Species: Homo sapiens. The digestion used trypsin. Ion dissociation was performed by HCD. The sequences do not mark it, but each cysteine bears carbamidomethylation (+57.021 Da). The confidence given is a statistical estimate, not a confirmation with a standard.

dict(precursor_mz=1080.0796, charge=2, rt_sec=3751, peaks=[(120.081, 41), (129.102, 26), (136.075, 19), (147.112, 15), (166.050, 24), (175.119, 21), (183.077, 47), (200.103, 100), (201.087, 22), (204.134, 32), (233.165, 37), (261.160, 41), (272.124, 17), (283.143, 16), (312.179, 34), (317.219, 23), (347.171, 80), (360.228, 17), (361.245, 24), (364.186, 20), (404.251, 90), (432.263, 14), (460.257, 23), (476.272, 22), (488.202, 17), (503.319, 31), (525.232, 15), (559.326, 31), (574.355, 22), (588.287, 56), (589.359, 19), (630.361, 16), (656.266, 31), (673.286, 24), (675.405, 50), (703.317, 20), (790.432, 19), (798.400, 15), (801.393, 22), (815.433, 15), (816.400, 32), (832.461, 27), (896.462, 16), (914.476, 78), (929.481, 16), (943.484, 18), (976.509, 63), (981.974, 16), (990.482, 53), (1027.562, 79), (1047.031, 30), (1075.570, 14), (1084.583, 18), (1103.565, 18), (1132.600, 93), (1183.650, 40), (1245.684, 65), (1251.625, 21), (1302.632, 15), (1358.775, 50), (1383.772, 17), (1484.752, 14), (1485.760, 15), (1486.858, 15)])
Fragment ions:
y1-H2O 129.102
y1 147.112
internal AE-H2O 183.077
internal AE 201.087
y2 204.134
y3 317.219
y4 404.251
y5 503.319
b6-NH3 525.232
y6 574.355
b7-NH3 656.266
y7 675.405
y8 790.432
b8 801.393
b9-H2O 896.462
b9 914.476
y9 976.509
b10 1027.562
y10 1075.570
b11 1084.583
y11 1132.600
b12 1183.650
y12 1245.684
y13 1358.775
b14 1484.752
b14 iso1 1485.760
y14 1486.858
Proposed sequence: VANGAEMKILGVWDTAVSLGK, probability 0.99
Elemental formula: C96H159N25O29S; Mass error: -0.5 ppm; Explained intensity: 49%; Backbone bonds with an ion: 14 of 20; Protein: Retroviral-like aspartic protease 1 (ASPRV1, Q53RT3); Species: Homo sapiens; Precursor neutral mass: 2158.145 Da